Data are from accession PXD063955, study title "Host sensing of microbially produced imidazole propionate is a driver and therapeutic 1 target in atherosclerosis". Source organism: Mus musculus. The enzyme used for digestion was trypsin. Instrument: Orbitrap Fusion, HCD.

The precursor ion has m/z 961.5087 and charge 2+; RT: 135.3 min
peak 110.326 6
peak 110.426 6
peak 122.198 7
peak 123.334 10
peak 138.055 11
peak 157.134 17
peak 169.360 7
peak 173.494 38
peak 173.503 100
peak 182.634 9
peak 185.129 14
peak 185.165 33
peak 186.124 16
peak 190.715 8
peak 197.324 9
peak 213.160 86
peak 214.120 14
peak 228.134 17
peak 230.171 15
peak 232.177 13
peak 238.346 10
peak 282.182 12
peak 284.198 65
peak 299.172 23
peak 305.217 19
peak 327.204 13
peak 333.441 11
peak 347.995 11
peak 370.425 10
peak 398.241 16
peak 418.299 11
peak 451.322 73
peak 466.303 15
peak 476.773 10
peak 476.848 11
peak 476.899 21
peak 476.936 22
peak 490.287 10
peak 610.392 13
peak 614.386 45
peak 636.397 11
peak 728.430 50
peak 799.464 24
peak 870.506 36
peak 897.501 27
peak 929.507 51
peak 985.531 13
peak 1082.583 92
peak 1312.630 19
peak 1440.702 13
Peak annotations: internal-IA-CO (157.13), internal-IA (185.13), a2+ (185.17), internal-NV-CO (186.12), b2+ (213.16), internal-NV (214.12), internal-IN (228.13), b3+ (284.20), internal-AIN (299.17), tag ion (305.22), internal-INV (327.20), internal-AINV (398.24), y1+ (451.32), b6+ (610.39), y2+ (614.39), y3+ (728.43), y4+ (799.46), y5+ (870.51), y6+ (985.53), y7+ (1082.58), y9+ (1312.63)
Shortlist:
1. VIAINVDDPDAANYK[TMTpro] | secure, 99%
Elemental formula: C79[13C]7H137N19[15N]2O28
Precursor mass error: -4.6 ppm
Intensity explained: 59%
Cleavages seen: 10 of 14
Source protein: Inorganic pyrophosphatase (Ppa1, Q9D819)
Residues: 156-170
Organism: Mus musculus
Observed mass: 1921.003 Da
Order taken from the database: V1-I2, I4-V6